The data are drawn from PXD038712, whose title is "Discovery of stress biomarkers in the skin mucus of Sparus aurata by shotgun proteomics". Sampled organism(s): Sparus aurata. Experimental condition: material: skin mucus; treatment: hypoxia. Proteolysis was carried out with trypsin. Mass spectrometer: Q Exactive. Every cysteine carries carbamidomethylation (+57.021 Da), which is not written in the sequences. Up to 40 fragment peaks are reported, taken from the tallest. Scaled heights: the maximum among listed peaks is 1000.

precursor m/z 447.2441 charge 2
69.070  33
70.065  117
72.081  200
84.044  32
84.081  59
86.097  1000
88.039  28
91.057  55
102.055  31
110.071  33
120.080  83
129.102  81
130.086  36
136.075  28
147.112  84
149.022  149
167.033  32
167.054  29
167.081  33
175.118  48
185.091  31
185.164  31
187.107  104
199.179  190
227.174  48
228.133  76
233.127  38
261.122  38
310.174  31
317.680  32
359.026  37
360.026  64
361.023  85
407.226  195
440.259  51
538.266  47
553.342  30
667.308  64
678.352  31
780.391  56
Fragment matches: Imm-P 70.065; Imm-E-H2O 84.044; Imm-K-NH3 84.081; Imm-L/I 86.097; Imm-E 102.055; y1-H2O 129.102; y1-NH3 130.086; Imm-Y 136.075; y1 147.112; a2 199.179; b2 227.174; y4-NH3^2 261.122; y2 310.174; y3 407.226; y4 538.266; y5 667.308; y6 780.391
Best candidate: ILEMPYK
Assignment confidence: 99%
PTMs: none | Calculated monoisotopic mass: 892.4728 Da | Matched intensity: 62% | Bond coverage: 6 of 6 | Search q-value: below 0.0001 | Source protein: Serpin B6 (LOC115569722, A0A671Z2S3) | Protein positions: 282-288 | Precursor neutral mass: 892.474 Da